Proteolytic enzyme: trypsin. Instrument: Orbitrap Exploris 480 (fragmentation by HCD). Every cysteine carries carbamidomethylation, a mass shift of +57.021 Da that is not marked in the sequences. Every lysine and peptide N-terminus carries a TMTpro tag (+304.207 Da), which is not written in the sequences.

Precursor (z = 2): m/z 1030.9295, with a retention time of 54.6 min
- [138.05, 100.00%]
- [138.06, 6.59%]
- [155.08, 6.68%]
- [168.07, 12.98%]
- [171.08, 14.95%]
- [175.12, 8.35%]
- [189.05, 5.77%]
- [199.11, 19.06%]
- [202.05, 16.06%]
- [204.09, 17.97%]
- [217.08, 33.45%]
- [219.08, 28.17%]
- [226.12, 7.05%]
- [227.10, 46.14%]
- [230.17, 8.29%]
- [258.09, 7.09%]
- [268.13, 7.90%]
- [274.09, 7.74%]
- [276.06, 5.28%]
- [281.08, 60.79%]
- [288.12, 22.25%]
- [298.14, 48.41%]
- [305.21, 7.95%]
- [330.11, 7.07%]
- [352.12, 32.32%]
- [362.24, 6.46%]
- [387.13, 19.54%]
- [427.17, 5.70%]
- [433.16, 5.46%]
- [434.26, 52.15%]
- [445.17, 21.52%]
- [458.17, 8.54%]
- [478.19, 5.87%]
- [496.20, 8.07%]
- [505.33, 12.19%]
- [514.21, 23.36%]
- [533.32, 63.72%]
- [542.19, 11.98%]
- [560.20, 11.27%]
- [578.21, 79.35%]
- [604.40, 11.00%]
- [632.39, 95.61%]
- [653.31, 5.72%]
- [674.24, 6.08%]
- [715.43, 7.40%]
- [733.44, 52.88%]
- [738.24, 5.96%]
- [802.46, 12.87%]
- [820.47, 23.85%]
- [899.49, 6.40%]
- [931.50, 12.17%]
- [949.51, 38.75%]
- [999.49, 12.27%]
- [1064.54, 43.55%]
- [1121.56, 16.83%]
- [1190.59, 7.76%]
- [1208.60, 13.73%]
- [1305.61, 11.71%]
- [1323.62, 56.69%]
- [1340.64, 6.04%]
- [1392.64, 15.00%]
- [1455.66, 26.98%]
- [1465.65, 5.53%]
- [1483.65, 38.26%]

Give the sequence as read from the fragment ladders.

The precursor, m/z 1030.9295 with charge state 2+, has neutral mass 2059.844 Da.

y ladder, starting at 19.018 for water plus a proton, read from the C-terminus:
y2 281.08: +262.06 = perhaps D + M(+15.99), or M + M (order unknown)
y3 352.12: +71.04 = A
y5 578.21: +226.09 = perhaps E + P (order unknown)
y6 738.24: +160.03 = C(+57.02)
From the last y ion to the intact peptide (MH+): 1322.61 = an unassigned stretch

Beginning at a proton (1.007), read the b ions from the N-terminus:
b1 434.26: +433.25 = E with the terminal +304.21
b2 533.32: +99.06 = V
b3 632.39: +99.07 = V
b4 733.44: +101.05 = T
b5 820.47: +87.03 = S
b6 949.51: +129.04 = E
b7 1064.54: +115.03 = D
b8 1121.56: +57.02 = G
b9 1208.60: +87.04 = S
b10 1323.62: +115.02 = D
b11 1483.65: +160.03 = C(+57.02)

Reading, N- to C-terminus: EVVTSEDGSDC[226.09 Da]A[262.06 Da] (unresolved stretches are given as masses).

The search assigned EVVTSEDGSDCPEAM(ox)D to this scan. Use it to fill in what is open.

PE weighs 226.095, for the gap of 226.09.
M(ox)D weighs 262.062, for the gap of 262.06.
The whole peptide comes to 2059.852 Da, against 2059.844 measured.

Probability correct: 99%
Explained peaks: 281.08 [y2+], 352.12 [y3+], 578.21 [y5+], 738.24 [y6+], 434.26 [b1+], 533.32 [b2+], 632.39 [b3+], 733.44 [b4+], 820.47 [b5+], 949.51 [b6+], 1064.54 [b7+], 1121.56 [b8+], 1208.60 [b9+], 1323.62 [b10+], 1483.65 [b11+], 217.08 [y2-CH4SO+], 288.12 [y3-CH4SO+], 514.21 [y5-CH4SO+], 560.20 [y5-H2O+], 674.24 [y6-CH4SO+], 715.43 [b4-H2O+], 802.46 [b5-H2O+], 931.50 [b6-H2O+], 1190.59 [b9-H2O+], 1305.61 [b10-H2O+], 1465.65 [b11-H2O+], 505.33 [a2+], 604.40 [a3+], 1455.66 [a11+], 199.11 [internal PE-CO], 219.08 [internal AM(ox)], 227.10 [internal PE], 258.09 [internal CP], 276.06 [internal DC], 298.14 [internal PEA], 387.13 [internal CPE], 433.16 [internal TSED], 445.17 [internal PEAM(ox)], 458.17 [internal CPEA], 305.21 [whole tag]